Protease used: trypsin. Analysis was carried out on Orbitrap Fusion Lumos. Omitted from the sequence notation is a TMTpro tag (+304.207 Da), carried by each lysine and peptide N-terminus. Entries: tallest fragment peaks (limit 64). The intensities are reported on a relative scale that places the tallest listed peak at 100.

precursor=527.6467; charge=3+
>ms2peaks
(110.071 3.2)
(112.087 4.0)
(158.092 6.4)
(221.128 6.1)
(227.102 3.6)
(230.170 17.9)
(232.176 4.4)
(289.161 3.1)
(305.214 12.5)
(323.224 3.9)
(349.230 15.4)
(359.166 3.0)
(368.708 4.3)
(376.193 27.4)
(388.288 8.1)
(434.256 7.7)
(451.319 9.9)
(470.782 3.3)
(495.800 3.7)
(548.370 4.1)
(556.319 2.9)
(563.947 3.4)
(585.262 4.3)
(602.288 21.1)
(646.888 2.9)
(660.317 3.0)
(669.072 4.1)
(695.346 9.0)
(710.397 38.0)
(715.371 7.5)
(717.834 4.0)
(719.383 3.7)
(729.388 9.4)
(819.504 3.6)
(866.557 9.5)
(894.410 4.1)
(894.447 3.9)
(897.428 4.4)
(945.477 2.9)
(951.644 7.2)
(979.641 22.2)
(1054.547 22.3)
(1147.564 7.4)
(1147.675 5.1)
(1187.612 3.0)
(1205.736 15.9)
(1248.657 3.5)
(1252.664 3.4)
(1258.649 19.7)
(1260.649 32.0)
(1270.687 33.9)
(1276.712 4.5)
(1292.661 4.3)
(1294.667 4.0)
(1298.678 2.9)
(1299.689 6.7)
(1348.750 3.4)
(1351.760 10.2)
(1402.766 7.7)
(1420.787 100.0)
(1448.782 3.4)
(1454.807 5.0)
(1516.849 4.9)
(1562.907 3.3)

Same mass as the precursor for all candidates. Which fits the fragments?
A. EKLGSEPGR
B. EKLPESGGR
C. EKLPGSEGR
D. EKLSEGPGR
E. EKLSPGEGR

B fits best. Number of matched b and y ions: 6 for A, 10 for B, 6 for C, 6 for D and 6 for E.

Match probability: 98%
Assignments: 112.087 (immonium R-NH3) | 158.092 (y1-NH3) | 289.161 (y3) | 305.214 (tag ion) | 359.166 (y4-NH3) | 376.193 (y4) | 434.256 (b1) | 585.262 (y6-NH3) | 602.288 (y6) | 646.888 (b6²⁺) | 715.371 (y7) | 866.557 (b2) | 951.644 (a3) | 979.641 (b3) | 1147.675 (y8) | 1205.736 (b5)